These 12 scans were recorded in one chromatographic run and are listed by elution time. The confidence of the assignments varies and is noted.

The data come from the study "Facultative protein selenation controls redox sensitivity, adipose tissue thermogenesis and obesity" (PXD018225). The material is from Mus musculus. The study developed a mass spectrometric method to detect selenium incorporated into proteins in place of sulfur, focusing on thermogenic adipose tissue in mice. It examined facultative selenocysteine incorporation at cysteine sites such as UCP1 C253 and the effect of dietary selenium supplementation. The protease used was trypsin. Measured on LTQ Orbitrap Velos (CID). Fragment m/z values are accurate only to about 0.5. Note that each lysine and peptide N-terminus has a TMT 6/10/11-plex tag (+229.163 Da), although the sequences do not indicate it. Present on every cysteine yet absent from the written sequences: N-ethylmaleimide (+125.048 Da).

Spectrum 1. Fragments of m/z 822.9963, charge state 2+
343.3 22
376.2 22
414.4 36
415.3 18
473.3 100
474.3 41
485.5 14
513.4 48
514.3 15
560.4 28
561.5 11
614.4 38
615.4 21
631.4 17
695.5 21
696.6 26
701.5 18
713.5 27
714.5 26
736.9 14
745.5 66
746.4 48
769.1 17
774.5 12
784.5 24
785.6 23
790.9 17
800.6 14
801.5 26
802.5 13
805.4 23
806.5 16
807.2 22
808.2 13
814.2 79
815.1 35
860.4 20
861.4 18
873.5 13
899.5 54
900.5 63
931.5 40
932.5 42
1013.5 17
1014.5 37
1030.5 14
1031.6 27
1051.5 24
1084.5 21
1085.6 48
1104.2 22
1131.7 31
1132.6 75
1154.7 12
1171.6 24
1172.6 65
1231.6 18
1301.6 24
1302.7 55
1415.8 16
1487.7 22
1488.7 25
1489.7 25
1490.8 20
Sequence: IAVTVADNASPK via the M+1 peak
Confidence: 85%
Other possibilities: IAVTVADN[Deamidated]ASPK - 15%
Matched intensity: 41%; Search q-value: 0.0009
Identified fragments, assuming the first: b(1) at 343.3, y(1) at 376.2, b(2) at 414.4, y(2) at 473.3, y(2) isotope at 474.3, a(3) at 485.5, b(3) at 513.4, b(3) isotope at 514.3, y(3) at 560.4, y(3) isotope at 561.5, b(4) at 614.4, y(4) at 631.4, b(5)-18 at 695.5, b(5) at 713.5, y(5) at 745.5, b(6) at 784.5, y(6) at 860.4, b(7) at 899.5, y(7) at 931.5, b(8) or y(8)-17 at 1013.5, y(8) at 1030.5, b(9) at 1084.5, y(9) at 1131.7, b(10)-17 at 1154.7, b(10) at 1171.6

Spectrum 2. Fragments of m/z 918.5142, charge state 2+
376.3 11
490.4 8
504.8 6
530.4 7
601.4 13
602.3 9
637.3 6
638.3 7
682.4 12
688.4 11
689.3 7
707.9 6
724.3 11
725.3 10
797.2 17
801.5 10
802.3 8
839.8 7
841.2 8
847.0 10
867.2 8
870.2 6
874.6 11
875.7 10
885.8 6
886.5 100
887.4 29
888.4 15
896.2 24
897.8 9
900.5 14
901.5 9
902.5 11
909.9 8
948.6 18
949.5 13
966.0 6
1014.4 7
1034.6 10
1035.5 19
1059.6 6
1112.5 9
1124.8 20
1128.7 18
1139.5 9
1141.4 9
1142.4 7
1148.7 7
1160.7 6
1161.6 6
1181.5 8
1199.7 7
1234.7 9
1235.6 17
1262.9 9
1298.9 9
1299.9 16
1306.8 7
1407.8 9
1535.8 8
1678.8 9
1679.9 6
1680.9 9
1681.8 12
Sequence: AQTASLFYSFGGK via the M+1 peak
Confidence: 98%
Other possibilities: nothing close
Matched intensity: 24%; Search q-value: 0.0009
Identified fragments: y(1) at 376.3, y(3) at 490.4, b(3) at 530.4, b(4) at 601.4, y(4) at 637.3, b(5) at 688.4, y(5) at 724.3, b(6) at 801.5, y(6) at 887.4, y(6) isotope at 888.4, b(7) at 948.6, b(7) isotope at 949.5, y(7) at 1034.6, b(9)-17 at 1181.5, y(9) at 1234.7

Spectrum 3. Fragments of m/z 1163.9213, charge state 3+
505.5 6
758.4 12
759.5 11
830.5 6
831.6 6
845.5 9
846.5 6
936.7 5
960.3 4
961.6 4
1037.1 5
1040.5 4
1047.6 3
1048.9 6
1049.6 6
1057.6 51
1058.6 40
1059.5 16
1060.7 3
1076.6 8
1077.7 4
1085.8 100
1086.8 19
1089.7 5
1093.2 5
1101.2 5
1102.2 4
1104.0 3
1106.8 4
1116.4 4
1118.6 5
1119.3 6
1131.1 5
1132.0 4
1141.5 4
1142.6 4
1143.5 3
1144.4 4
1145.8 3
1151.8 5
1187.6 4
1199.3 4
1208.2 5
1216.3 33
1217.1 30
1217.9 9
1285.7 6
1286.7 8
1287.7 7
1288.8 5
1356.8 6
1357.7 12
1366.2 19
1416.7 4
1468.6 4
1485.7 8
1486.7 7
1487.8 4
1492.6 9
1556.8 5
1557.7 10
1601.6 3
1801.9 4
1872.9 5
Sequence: VLSSTINN[Deamidated]QVAEADEAAEEETPDSPGVEK via the M+1 peak
Confidence: 55%
Other possibilities: VLSSTIN[Deamidated]NQVAEADEAAEEETPDSPGVEK via the M+1 peak - 30%
Identified fragments, assuming the first: y(5) at 758.4, b(6) at 830.5, y(6) at 845.5, y(6) isotope at 846.5, y(7) at 960.3, b(18)^2 at 1037.1, y(8)-17 at 1040.5, y(8) at 1057.6, y(8) isotope at 1058.6, y(9)-17 at 1141.5, y(20)-18^2 at 1142.6, b(9) at 1187.6, b(21)^2 at 1216.3, b(10) at 1286.7, b(11) at 1357.7, b(24)^2 at 1366.2, y(11) at 1416.7, b(27)^2 at 1492.6, b(28)^2 or b(13) at 1557.7, b(15) at 1801.9, b(16) at 1872.9

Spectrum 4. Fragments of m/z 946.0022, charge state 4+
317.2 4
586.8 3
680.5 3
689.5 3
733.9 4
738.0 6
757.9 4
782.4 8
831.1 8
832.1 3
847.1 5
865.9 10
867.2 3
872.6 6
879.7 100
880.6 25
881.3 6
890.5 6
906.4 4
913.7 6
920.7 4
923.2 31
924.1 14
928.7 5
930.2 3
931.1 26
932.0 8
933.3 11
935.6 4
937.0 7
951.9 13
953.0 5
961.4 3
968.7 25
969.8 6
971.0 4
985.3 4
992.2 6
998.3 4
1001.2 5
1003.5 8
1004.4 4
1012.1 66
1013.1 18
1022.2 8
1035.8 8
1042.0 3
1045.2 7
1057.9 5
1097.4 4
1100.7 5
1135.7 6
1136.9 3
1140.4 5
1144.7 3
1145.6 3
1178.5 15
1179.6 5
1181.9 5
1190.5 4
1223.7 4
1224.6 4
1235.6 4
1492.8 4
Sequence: SPGAFDMSGVGGSLAESVGSPPPAATPTPTPPTRK via the M+1 peak
Confidence: 90%
Other possibilities: nothing close
Matched intensity: 58%; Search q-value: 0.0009
Identified fragments: b(1) at 317.2, b(5) at 689.5, y(14)^2 at 831.1, y(15)^2 at 879.7, b(17)^2 at 890.5, y(16)^2 at 923.2, y(6) at 928.7, b(18)-18^2 at 931.1, b(7) at 935.6, y(17)^2 at 951.9, b(19)^2 at 968.7, y(18)^2 at 1001.2, b(20)^2 at 1012.1, b(8) at 1022.2, y(19)-18^2 at 1035.8, y(21)^2 at 1144.7, b(10) at 1178.5, b(10) isotope at 1179.6, y(9) at 1223.7, y(9) isotope at 1224.6, b(11) at 1235.6, b(14) at 1492.8

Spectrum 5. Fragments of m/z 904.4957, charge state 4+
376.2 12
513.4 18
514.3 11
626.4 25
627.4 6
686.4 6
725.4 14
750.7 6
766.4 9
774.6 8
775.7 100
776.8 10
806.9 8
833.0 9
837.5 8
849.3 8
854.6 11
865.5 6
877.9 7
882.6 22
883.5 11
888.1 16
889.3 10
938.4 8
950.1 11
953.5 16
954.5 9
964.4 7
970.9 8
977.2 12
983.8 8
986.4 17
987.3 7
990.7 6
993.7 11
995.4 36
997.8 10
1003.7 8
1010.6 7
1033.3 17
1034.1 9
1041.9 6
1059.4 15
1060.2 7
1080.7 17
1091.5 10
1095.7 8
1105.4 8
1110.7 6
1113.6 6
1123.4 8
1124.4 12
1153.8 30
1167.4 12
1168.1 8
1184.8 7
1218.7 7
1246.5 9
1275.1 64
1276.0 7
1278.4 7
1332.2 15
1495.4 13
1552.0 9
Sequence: ICDFSNASKPQTIQ[Deamidated]ESTGGIVEVLHK
Confidence: 55%
Other possibilities: ICDFSNASKPQTIQESTGGIVEVLHK via the M+1 peak - 20%; ICDFSN[Deamidated]ASKPQTIQESTGGIVEVLHK - 5%; ICDFSNASKPQ[Deamidated]TIQESTGGIVEVLHK - 5%
Identified fragments, assuming the first: y(1) at 376.2, y(2) at 513.4, y(3) at 626.4, y(3) isotope at 627.4, b(3) at 686.4, y(4) at 725.4, b(9)^2 at 775.7, y(5) at 854.6, b(11)^2 at 888.1, b(12)^2 at 938.4, y(6) at 953.5, y(6) isotope at 954.5, y(23)^3 at 977.2, b(13)^2 at 995.4, b(14)^2 at 1059.4, b(25)^3 at 1080.7, b(7) at 1105.4, b(15)^2 at 1124.4, b(16)^2 at 1167.4, b(19)^2 at 1275.1, b(23)^2 at 1495.4, b(24)^2 at 1552.0

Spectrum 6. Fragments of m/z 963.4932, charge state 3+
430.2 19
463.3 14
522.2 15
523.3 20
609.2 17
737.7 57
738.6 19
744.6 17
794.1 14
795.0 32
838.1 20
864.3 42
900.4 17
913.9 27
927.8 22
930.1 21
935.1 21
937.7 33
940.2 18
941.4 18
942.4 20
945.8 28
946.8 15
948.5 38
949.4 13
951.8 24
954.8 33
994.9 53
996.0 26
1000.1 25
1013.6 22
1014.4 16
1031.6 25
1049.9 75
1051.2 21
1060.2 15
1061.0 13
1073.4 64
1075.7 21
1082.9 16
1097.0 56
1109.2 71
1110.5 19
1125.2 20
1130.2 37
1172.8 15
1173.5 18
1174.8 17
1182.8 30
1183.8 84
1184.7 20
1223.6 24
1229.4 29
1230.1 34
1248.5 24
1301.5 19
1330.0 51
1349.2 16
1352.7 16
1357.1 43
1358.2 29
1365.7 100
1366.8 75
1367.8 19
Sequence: AEIQGMKQELSTVN[Deamidated]MMDEFAR via the M+1 peak
Confidence: 80%
Other possibilities: AEIQGMKQ[Deamidated]ELSTVNMMDEFAR via the M+1 peak - 5%
Identified fragments, assuming the first: b(2) at 430.2, y(4) at 522.2, b(7)^2 at 609.2, b(9)^2 at 737.7, b(10)^2 at 794.1, b(13)^2 at 937.7, b(14)^2 at 994.9, y(17)^2 at 1109.2, y(18)^2 at 1173.5, b(17)^2 at 1183.8, b(18)^2 at 1248.5, y(11) at 1301.5, b(20)^2 at 1357.1

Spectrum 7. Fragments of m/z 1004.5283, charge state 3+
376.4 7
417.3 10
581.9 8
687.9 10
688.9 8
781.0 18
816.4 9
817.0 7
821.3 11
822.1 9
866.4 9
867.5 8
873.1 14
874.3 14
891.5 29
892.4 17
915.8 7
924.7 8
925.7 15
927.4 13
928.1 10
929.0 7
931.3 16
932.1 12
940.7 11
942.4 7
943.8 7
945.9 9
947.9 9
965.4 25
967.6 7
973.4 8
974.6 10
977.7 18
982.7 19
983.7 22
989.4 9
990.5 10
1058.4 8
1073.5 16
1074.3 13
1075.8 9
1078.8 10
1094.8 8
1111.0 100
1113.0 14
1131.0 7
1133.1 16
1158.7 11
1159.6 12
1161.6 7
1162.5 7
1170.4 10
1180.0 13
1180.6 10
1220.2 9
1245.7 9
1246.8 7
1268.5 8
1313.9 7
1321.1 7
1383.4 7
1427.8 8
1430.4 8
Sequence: MKDWAAVLGEADDGNLDLDM[Oxidation]K via the M+1 peak
Confidence: 65%
Other possibilities: nothing close
Identified fragments: b(3)^2 at 417.3, b(3)-17 or b(11)^2 at 816.4, y(5) at 866.4, y(15)^2 at 925.7, b(13)^2 at 931.3, b(16)^2 or b(5)-17 at 1073.5, b(17)^2 at 1131.0, b(6) at 1161.6

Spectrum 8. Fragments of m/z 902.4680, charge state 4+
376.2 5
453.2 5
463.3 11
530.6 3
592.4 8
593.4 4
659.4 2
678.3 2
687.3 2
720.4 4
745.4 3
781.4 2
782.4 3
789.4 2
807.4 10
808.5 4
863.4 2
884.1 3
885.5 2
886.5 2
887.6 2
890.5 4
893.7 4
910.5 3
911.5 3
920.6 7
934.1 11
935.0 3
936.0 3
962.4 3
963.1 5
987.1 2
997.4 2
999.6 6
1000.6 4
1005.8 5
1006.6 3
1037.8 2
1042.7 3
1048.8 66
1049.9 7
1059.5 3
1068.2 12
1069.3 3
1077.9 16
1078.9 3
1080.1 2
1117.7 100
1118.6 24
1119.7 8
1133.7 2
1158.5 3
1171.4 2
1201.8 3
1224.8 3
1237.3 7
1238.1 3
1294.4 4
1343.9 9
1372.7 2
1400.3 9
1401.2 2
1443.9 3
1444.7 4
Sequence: GSNTCELVFEDCKVPAANVLSQESK via the M+1 peak
Confidence: 90%
Other possibilities: GSNTCELVFEDCKVPAAN[Deamidated]VLSQESK - 5%
Matched intensity: 59%; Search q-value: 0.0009
Identified fragments, assuming the first: y(1) at 376.2, y(2) at 463.3, y(3) at 592.4, y(3) isotope at 593.4, y(4) at 720.4, y(5) at 807.4, y(5) isotope at 808.5, y(6) at 920.6, b(23)^3 at 1048.8, b(7) at 1059.5, b(13)^2 at 1068.2, b(14)^2 at 1117.7, y(8) at 1133.7, b(8) at 1158.5, y(17)^2 at 1224.8, b(17)^2 at 1237.3, b(19)^2 at 1343.9, y(11) at 1372.7, b(20)^2 at 1400.3

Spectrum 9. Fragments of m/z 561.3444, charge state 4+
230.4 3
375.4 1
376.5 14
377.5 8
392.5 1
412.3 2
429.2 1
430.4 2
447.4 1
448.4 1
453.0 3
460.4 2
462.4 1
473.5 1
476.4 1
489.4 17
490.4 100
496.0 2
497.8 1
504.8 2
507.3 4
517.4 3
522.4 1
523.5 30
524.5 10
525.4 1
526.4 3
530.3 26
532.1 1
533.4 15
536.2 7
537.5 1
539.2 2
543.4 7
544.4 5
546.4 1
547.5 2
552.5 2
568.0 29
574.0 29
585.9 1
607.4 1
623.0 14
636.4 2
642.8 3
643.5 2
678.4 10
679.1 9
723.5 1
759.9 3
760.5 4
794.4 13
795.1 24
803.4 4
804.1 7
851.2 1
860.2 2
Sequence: KVDIIADAAYSIFK via the M+1 peak
Confidence: 99%
Other possibilities: nothing close
Matched intensity: 20%; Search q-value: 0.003
Identified fragments: y(1) at 376.5, y(2) at 523.5, y(2) isotope at 524.5, b(8)^2 at 642.8, b(9)^2 at 678.4, b(10)^2 at 759.9, b(11)-18^2 at 794.4, b(11)^2 at 803.4, b(12)^2 at 860.2

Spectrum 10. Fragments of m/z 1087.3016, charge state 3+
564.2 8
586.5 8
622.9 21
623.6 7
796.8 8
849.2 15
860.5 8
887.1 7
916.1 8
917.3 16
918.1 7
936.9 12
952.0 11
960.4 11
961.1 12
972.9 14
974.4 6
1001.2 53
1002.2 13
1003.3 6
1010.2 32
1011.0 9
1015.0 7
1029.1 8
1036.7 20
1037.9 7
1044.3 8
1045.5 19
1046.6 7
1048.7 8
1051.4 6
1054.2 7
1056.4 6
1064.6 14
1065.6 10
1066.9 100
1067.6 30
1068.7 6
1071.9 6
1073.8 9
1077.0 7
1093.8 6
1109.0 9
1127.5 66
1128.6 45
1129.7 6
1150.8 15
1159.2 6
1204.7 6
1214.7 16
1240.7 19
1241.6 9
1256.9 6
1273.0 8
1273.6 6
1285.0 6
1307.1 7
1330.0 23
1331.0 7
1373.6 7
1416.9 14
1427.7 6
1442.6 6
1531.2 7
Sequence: LKPCPAGIIDQLSVIPNSNEPLK via the M+1 peak
Confidence: 98%
Other possibilities: nothing close
Matched intensity: 45%; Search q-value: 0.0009
Identified fragments: y(3) at 586.5, b(10)^2 at 796.8, b(11)^2 at 860.5, b(12)^2 at 917.3, b(13)-17^2 or b(13)-18^2 at 952.0, b(13)^2 at 960.4, b(14)-18^2 at 1001.2, b(14)^2 at 1010.2, b(15)^2 at 1066.9, y(8) at 1127.5, y(8) isotope at 1128.6, y(9) at 1240.7, y(9) isotope at 1241.6, b(19)^2 at 1273.0, b(22)^2 at 1442.6

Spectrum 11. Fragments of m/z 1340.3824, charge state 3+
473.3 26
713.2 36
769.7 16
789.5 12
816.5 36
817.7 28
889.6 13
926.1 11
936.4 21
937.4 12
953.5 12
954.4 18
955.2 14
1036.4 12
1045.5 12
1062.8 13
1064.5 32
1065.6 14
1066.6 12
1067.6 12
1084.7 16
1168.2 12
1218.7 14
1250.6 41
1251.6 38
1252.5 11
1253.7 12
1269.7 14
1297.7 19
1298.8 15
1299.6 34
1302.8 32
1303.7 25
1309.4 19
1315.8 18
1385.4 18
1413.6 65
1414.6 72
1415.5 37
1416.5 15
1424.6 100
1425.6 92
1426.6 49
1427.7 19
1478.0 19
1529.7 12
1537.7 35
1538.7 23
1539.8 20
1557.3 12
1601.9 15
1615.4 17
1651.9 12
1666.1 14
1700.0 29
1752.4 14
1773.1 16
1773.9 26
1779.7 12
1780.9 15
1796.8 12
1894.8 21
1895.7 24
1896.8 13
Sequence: VMEVTFQGEYPATLVSQGAEIIPSGTEHPVFPK via the M+2 peak
Confidence: 55%
Other possibilities: VMEVTFQ[Deamidated]GEYPATLVSQGAEIIPSGTEHPVFPK via the M+1 peak - 40%
Identified fragments, assuming the first: y(2) at 473.3, y(11)^2 at 713.2, b(5) at 789.5, y(5) at 816.5, y(15)^2 at 926.1, b(6) at 936.4, b(6) isotope at 937.4, y(6) at 953.5, y(16)^2 at 954.4, a(7) at 1036.4, b(7) at 1064.5, b(7) isotope at 1065.6, y(20)^2 at 1168.2, y(21)^2 at 1218.7, b(9) at 1250.6, b(9) isotope at 1251.6, y(23)^2 at 1302.8, b(10) at 1413.6, y(11) at 1424.6, y(11) isotope at 1425.6, y(12) at 1537.7, y(12) isotope at 1538.7, b(31)^2 at 1773.1, y(14) or y(31)^2 at 1779.7, b(15) at 1894.8, b(15) isotope at 1895.7

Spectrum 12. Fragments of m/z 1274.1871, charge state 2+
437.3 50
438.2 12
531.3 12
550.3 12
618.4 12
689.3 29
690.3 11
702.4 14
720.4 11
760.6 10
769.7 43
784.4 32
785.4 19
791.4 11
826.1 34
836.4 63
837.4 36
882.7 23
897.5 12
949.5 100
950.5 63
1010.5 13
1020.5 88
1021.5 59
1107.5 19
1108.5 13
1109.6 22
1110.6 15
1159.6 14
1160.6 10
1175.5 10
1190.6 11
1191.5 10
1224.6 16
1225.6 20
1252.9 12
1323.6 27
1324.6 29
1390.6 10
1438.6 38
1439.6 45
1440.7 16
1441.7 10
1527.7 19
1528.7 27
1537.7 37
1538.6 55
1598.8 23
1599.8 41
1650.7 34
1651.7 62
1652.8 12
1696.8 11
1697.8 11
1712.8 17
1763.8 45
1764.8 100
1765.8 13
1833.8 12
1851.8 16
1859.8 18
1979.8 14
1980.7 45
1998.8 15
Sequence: ATESAFIASTDDVLISFLPLAH
Confidence: 99%
Other possibilities: nothing close
Matched intensity: 56%; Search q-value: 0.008
Identified fragments: y(4) at 437.3, y(4) isotope at 438.2, b(3) at 531.3, y(5) at 550.3, b(4) at 618.4, b(5) at 689.3, b(5) isotope at 690.3, y(7) at 784.4, y(7) isotope at 785.4, b(6) at 836.4, b(6) isotope at 837.4, y(8) at 897.5, b(7) at 949.5, b(7) isotope at 950.5, y(9) at 1010.5, b(8) at 1020.5, b(8) isotope at 1021.5, b(9) at 1107.5, b(9) isotope at 1108.5, y(10) at 1109.6, y(10) isotope at 1110.6, b(10)-18 at 1190.6, b(10)-18 isotope at 1191.5, y(11) at 1224.6, b(11) at 1323.6, b(12) at 1438.6, y(13) at 1440.7, y(13) isotope at 1441.7, y(14) at 1527.7, b(13) at 1537.7, y(15) at 1598.8, b(14) at 1650.7, b(15) at 1763.8